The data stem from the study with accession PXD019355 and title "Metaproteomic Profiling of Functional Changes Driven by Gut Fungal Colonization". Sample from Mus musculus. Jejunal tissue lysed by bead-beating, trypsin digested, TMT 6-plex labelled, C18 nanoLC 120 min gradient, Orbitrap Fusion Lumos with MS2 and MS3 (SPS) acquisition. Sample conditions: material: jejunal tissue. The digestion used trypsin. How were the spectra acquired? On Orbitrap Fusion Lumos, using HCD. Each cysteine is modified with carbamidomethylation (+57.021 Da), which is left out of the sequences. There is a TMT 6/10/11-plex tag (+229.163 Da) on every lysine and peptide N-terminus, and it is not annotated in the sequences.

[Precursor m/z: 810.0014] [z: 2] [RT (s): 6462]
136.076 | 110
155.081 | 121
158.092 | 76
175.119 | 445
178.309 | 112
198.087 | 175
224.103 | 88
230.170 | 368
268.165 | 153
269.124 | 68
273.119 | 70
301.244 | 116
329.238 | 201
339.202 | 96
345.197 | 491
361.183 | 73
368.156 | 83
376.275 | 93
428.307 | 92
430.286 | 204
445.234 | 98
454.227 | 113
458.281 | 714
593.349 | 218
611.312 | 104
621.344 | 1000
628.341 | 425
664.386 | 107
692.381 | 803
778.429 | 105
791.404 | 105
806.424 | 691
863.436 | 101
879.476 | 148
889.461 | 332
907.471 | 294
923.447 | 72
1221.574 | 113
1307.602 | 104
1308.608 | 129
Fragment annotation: 175.119 is y1+; 230.170 is intact tag; 430.286 is b2+; 136.076 is imm(Y); 158.092 is y1-NH3+
Top hit: LSRLKSHYR selected as M+1 - unlikely, 20% / VSTIINICLK - unlikely, 20%
The fragments do not clearly separate these candidates.
Neutral mass: 1617.988 Da (M+1 peak)